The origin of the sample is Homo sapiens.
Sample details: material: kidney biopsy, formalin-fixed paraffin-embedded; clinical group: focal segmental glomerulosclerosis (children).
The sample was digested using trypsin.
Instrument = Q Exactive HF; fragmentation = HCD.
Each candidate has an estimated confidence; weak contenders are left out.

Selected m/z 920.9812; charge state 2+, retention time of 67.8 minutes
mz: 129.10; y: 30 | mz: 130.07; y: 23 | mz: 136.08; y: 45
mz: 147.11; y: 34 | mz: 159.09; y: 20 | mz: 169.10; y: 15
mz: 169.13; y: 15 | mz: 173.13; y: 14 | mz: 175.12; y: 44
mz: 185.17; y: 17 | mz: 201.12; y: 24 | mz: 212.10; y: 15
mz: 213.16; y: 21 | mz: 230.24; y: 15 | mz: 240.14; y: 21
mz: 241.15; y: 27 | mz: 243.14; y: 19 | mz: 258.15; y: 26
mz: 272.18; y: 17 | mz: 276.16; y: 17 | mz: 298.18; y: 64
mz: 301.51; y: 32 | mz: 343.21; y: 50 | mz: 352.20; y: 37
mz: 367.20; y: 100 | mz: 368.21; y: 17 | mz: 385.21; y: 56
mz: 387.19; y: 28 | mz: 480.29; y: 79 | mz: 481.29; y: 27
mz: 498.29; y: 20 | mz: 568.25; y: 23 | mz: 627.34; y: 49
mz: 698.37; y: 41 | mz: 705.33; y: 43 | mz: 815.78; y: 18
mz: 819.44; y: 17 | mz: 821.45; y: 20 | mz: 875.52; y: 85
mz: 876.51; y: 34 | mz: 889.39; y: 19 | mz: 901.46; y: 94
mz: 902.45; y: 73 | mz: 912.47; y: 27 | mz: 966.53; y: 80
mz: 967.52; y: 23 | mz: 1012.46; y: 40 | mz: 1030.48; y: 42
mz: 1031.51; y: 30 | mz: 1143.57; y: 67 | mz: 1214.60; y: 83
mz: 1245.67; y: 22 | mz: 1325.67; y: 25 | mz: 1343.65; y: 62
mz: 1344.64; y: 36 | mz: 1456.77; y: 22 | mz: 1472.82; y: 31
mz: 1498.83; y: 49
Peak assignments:
mz,ion
129.10,y1-H2O
136.08,Imm-Y
147.11,y1
173.13,int(SL-CO)
201.12,int(SL)
213.16,a2
241.15,b2
276.16,y2
298.18,b3
367.20,b4-H2O
385.21,b4
387.19,y3-H2O
480.29,b5-H2O
498.29,b5
568.25,y4
627.34,b6
698.37,b7
705.33,y5
912.47,p-NH3^2
1012.46,y8-H2O
1030.48,y8
1143.57,y9
1214.60,y10
1343.65,y11
Interpretation: [+27.9949]-VLGSLEALEPVHYEEK
Confidence: 0.90
PTMs: formylation on the N-terminus
Chemical formula: C83H129N19O28
Error: +12.2 ppm
Explained intensity: 49%
Bond coverage: 11 of 15
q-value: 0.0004
From protein: Amine oxidase [flavin-containing] B (MAOB, P27338)
Position in protein: 371-386
Species: Homo sapiens
Measured neutral mass: 1839.948 Da
Stretches of unproven order: V1-L2, E9-V11, Y13-E14